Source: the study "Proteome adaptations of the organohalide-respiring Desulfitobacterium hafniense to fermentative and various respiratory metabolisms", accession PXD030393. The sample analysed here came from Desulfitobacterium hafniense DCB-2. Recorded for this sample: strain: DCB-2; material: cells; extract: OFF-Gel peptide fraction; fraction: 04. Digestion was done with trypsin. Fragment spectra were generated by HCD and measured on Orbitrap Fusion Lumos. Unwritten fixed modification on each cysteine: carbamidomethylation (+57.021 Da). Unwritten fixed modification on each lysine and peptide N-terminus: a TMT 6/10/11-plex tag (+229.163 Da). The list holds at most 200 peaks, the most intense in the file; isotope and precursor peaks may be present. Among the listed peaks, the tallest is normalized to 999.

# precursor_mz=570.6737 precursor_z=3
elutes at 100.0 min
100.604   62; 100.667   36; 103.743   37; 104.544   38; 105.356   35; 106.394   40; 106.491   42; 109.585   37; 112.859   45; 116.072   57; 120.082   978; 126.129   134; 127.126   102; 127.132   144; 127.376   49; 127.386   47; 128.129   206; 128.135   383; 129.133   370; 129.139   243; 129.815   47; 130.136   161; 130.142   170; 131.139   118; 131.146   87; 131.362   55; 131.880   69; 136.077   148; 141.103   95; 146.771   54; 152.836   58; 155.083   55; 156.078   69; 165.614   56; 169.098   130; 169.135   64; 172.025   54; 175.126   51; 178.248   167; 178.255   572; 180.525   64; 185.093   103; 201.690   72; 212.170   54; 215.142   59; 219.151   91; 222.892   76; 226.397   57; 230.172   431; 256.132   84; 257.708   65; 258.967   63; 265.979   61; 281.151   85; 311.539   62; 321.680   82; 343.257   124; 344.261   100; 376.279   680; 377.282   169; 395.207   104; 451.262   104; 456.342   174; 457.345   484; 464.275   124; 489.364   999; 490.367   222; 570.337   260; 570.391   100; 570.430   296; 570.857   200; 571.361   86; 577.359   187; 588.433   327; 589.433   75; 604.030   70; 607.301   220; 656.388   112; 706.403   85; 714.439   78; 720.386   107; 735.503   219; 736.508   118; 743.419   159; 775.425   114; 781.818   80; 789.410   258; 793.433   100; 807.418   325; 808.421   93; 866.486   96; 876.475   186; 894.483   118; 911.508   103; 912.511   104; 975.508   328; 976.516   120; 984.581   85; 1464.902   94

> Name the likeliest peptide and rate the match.
M[Oxidation]ETISPAFVLK
Match probability: 0.99

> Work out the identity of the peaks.
F immonium (120.08), reporter (126.13), reporter (127.13), reporter (127.13), reporter (128.13), reporter (128.14), reporter (129.13), reporter (129.14), reporter (130.14), reporter (130.14), reporter (131.14), reporter (131.15), internal-PA-28 (141.10), internal-PA (169.10), internal-SP (185.09), internal-TI (215.14), cleaved tag (230.17), internal-SPA (256.13), y1 (376.28), y1+i (377.28), y2 (489.36), y2+i (490.37), y3 (588.43), y3+i (589.43), b3 (607.30), b4-64 (656.39), b4 (720.39), y4 (735.50), y4+i (736.51), b5-64 (743.42), b5-18 (789.41), b5 (807.42), b5+i (808.42), b7-64 (911.51), b7-64+i (912.51), b7 (975.51), b7+i (976.52)

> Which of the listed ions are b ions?
b3, b4, b5 and b7.